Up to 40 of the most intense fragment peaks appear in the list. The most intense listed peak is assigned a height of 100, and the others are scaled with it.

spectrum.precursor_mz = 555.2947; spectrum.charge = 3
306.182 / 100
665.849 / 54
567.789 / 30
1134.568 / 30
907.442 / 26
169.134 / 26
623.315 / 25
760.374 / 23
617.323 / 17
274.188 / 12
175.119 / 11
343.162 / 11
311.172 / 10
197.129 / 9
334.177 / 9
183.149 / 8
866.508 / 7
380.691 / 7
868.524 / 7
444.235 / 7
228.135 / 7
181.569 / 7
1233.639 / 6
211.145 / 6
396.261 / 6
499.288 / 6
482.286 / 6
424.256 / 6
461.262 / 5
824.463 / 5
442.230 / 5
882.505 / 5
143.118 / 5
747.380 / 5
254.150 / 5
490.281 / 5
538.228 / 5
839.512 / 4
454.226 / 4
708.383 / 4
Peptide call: K(ac)YPVGGIFHGYEVR
Match confidence: 0.99
Elemental formula: C79H114N20O20; Share of listed intensity explained: 81%; Bond coverage: 9 of 13; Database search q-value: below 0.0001; Protein match: Presequence protease, mitochondrial (CYM1, P32898); Taxon: Saccharomyces cerevisiae; Observed mass: 1662.862 Da
Identified fragments: 143.118 a1; 169.134 PV-CO internal; 175.119 y1; 197.129 PV internal; 228.135 GGI internal; 254.150 PVG internal; 274.188 y2; 306.182 a2; 311.172 PVGG internal; 334.177 b2; 380.691 y6++; 424.256 PVGGI internal; 444.235 b8-NH3++; 454.226 y7++; 567.789 y10++; 617.323 y11++; 623.315 y5; 665.849 y12++; 747.380 y13++; 760.374 y6; 907.442 y7; 1134.568 y10; 1233.639 y11

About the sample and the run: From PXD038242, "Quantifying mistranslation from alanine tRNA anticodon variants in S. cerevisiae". organism=Saccharomyces cerevisiae. The sample: material: cells; medium: medium lacking leucine and uracil. Peptides were generated by digestion with trypsin. Note that the data were acquired on Orbitrap Eclipse with HCD fragmentation.